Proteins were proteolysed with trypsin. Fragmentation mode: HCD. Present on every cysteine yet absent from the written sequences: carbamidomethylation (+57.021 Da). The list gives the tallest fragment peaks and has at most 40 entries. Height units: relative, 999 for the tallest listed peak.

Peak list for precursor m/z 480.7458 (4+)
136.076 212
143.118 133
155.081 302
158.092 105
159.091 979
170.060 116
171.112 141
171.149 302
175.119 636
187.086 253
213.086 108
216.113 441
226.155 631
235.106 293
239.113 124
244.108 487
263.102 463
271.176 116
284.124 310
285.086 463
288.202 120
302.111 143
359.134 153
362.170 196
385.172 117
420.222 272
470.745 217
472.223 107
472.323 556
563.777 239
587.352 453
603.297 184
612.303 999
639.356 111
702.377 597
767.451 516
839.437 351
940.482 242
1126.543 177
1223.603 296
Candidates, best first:
1. LGWDPKPGETHDDALLR: 50%
2. IGWDPKPGETHDDALLR: 50%
Mass alone cannot separate the I and L versions.
Interpreted peaks, assuming the first:
a2 143.118
internal PG 155.081
y1-NH3 158.092
Imm-W 159.091
b2 171.112
y1 175.119
internal DP 213.086
internal GW-CO 216.113
internal PK 226.155
internal TH 239.113
internal GW 244.108
y2-NH3 271.176
internal PGE 284.124
y2 288.202
internal WD 302.111
internal GWD 359.134
internal PGET 385.172
y7²⁺ 420.222
y8²⁺ 470.745
b4 472.223
y4 472.323
y10²⁺ 563.777
y5 587.352
y11-H2O²⁺ 603.297
y11²⁺ 612.303
y6 702.377
y7 839.437
y8 940.482
y10 1126.543
y11 1223.603